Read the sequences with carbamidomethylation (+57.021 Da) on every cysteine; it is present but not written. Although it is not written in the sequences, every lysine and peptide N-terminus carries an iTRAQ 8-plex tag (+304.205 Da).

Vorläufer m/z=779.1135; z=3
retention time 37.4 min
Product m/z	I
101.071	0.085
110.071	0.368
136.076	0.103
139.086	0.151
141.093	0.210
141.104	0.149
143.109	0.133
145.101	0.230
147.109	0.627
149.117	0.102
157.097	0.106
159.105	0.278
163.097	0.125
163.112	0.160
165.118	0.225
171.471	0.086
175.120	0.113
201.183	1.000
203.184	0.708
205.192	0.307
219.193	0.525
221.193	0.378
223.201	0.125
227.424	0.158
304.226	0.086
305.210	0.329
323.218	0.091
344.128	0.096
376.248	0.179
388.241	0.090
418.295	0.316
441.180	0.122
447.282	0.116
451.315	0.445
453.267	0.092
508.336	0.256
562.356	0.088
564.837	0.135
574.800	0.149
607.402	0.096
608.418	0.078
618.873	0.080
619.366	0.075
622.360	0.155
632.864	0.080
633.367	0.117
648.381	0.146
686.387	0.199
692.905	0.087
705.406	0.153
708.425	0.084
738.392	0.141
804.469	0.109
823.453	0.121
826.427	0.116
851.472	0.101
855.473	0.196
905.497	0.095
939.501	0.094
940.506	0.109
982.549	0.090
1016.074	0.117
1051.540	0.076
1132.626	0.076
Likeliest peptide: LYKDDQLLDDGK (very strong, 99%)
Modified residues: only the fixed ones
Formula: C83[13C]21H171N24[15N]3O32
Monoisotopic mass: 2334.3199 Da
Precursor error: -0.5 ppm
Share of listed intensity explained: 19%
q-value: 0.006
Neutral mass: 2334.319 Da
Residues whose order the peaks leave open: Y2-D5
Marked peaks: 101.071: immonium Q, 136.076: immonium Y, 305.210: cleaved tag, 418.295: b1, 451.315: y1, 508.336: y2, 622.360: b5^2, 686.387: b6^2, 738.392: y4, 851.472: y5, 905.497: b10-18^2

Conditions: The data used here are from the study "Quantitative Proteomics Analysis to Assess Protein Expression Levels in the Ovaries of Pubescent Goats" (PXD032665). Biological source: Capra hircus. The sample: strain: Anhui white goat; material: ovary; itraq mix: prepubertal and pubertal ovaries. Cleaved with trypsin. Measured on Q Exactive HF.